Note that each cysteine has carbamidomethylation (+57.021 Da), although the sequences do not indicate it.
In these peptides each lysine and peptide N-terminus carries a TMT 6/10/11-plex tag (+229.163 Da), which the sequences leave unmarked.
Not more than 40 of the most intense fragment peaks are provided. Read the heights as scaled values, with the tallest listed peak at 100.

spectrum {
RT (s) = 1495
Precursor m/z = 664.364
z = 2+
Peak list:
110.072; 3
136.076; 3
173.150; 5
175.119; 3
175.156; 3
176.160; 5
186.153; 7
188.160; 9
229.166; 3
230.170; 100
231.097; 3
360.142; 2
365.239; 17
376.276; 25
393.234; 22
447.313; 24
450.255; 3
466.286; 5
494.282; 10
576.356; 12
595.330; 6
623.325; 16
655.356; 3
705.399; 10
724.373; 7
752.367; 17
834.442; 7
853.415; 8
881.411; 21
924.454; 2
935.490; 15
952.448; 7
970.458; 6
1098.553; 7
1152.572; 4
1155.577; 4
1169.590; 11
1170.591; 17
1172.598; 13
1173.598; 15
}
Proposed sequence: YTEEEAK
Estimated confidence: very strong
PTMs: only the fixed ones
Calculated mass: 1326.7073 Da
Share of listed intensity explained: 74%
Bond coverage: 6 of 6
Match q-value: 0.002
From protein: Cytochrome c1, heme protein, mitochondrial (Cyc1, Q9D0M3)
Residues: 140-146
Species: Mus musculus
Termini: one end was not made by the enzyme
Order taken from the database: none
Labelled peaks:
m/z 136.076: Y immonium
m/z 230.170: intact tag
m/z 231.097: int TE
m/z 360.142: int TEE
m/z 365.239: a1+
m/z 376.276: y1+
m/z 393.234: b1+
m/z 447.313: y2+
m/z 466.286: a2+
m/z 494.282: b2+
m/z 576.356: y3+
m/z 595.330: a3+
m/z 623.325: b3+
m/z 655.356: precursor-H2O++
m/z 705.399: y4+
m/z 724.373: a4+
m/z 752.367: b4+
m/z 834.442: y5+
m/z 853.415: a5+
m/z 881.411: b5+
m/z 924.454: a6+
m/z 935.490: y6+
m/z 952.448: b6+

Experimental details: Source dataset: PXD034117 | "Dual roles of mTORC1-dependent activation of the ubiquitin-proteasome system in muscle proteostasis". The biological material was derived from Mus musculus. Conditions of this sample: material: skeletal muscle. Digestion was done with trypsin. The spectra were recorded on Q Exactive HF.